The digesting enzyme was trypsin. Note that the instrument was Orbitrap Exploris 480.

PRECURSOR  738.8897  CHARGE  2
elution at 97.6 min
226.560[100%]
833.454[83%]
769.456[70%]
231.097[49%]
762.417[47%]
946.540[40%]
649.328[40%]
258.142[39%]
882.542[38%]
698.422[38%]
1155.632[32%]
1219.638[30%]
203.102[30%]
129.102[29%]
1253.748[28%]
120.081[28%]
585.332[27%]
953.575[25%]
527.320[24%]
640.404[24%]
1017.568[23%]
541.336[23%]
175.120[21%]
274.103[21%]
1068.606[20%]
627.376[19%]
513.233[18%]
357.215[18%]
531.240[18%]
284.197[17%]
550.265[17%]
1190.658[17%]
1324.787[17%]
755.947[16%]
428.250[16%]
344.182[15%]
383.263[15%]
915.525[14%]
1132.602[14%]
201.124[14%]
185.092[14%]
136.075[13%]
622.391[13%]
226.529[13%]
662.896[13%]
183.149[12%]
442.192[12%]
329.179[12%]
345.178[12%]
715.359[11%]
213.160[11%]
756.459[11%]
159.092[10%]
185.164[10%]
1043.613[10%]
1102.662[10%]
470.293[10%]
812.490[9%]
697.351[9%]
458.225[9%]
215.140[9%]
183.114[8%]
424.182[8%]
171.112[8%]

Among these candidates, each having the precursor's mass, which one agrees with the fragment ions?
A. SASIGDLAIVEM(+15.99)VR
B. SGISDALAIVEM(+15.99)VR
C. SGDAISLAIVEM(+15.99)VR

B, peptide SGISDALAIVEM(+15.99)VR. b and y ions that find a matching peak: 8 for A, 13 for B and 8 for C.

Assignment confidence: confident, 99%
Fragment ions: 175.120 = y1; 258.142 = b3; 274.103 = int(SDA); 284.197 = int(AIV); 345.178 = b4; 442.192 = b5-H2O; 513.233 = b6-H2O; 531.240 = b6; 550.265 = y4; 585.332 = y5-CH4SO; 649.328 = y5; 697.351 = b8-H2O; 698.422 = y6-CH4SO; 715.359 = b8; 762.417 = y6; 769.456 = y7-CH4SO; 833.454 = y7; 882.542 = y8-CH4SO; 946.540 = y8; 953.575 = y9-CH4SO; 1017.568 = y9; 1068.606 = y10-CH4SO; 1132.602 = y10; 1155.632 = y11-CH4SO; 1219.638 = y11